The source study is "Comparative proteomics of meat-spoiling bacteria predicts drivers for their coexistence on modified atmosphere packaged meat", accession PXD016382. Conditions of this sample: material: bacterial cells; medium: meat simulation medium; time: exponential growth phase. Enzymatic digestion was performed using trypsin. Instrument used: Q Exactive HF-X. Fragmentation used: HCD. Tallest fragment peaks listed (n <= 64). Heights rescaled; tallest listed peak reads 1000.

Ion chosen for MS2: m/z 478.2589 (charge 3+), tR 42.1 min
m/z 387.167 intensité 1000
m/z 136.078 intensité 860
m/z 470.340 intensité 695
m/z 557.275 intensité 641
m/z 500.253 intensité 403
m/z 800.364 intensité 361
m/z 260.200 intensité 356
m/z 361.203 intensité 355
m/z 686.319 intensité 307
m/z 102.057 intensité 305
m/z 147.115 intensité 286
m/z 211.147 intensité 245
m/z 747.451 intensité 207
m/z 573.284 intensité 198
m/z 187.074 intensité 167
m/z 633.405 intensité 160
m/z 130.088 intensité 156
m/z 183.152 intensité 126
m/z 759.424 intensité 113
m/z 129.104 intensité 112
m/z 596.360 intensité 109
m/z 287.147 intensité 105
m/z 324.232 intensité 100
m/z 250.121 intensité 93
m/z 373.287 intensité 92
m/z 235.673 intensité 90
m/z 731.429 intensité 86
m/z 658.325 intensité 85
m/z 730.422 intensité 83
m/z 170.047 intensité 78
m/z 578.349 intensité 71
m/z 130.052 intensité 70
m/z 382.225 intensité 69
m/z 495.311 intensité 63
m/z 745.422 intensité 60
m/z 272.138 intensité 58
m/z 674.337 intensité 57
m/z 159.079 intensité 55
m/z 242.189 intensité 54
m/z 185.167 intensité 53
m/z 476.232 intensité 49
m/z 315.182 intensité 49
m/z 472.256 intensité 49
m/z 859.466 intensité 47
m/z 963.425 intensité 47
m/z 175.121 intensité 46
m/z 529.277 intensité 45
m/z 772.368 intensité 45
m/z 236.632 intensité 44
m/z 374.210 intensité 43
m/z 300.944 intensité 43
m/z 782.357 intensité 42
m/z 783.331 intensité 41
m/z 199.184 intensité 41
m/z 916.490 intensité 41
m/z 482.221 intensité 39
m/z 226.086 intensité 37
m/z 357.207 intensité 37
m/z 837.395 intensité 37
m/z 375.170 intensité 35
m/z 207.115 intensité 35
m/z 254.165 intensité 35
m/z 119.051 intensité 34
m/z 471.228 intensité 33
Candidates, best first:
- RDDLGENYPIIK - very high
Elemental formula: C63H101N17O21
Calculated mass: 1431.7358 Da
Intensity explained: 78%
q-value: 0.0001
Observed mass: 1431.755 Da
Stretches of unproven order: R1-D2
Matched peaks: 147.115 [y1+]; 260.200 [y2+]; 373.287 [y3+]; 470.340 [y4+]; 235.673 [y4++]; 633.405 [y5+]; 747.451 [y6+]; 272.138 [b2+]; 387.167 [b3+]; 500.253 [b4+]; 557.275 [b5+]; 686.319 [b6+]; 800.364 [b7+]; 963.425 [b8+]; 482.221 [b8++]; 129.104 [y1-H2O+]; 130.088 [y1-NH3+]; 242.189 [y2-H2O+]; 730.422 [y6-NH3+]; 859.466 [y7-NH3+]; 916.490 [y8-NH3+]; 782.357 [b7-H2O+]; 783.331 [b7-NH3+]; 529.277 [a5+]; 658.325 [a6+]; 772.368 [a7+]; 472.256 [parent-H2O+++]; 159.079 [GE-CO internal]; 183.152 [PI-CO internal]; 187.074 [GE internal]; 211.147 [PI internal]; 324.232 [PII internal]; 374.210 [YPI internal]; 375.170 [NYP internal]; 102.057 [immonium E]; 136.078 [immonium Y]